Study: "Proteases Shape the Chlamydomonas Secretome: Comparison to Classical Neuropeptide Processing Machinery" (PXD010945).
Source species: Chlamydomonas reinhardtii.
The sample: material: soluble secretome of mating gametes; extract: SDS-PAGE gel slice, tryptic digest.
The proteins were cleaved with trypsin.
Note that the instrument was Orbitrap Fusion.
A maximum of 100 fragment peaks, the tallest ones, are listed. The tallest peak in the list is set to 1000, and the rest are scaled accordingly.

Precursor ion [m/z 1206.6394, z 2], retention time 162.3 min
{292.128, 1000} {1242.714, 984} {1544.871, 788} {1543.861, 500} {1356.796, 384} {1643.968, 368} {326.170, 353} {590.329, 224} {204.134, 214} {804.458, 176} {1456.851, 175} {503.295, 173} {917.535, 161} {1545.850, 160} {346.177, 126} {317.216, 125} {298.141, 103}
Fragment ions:
204.134: y2
317.216: y3
503.295: y4
590.329: y5
804.458: y7
917.535: y8
1242.714: y11
1456.851: y13
1543.861: y14
292.128: b2
326.170: int(PLD)
1544.871: y14 isotope
ID: YQYDSLVSTLPLDITLSWLGK
How sure: 0.99
Elemental formula: C113H174N24O34 | Calculated mass: 2411.2624 Da | Precursor error: +0.8 ppm | Matched intensity: 81% | Measured neutral mass: 2411.264 Da | Order not shown by the fragments: Y1-Q2, Y3-V7, T9-L10, P11-D13, T15-L16, G20-K21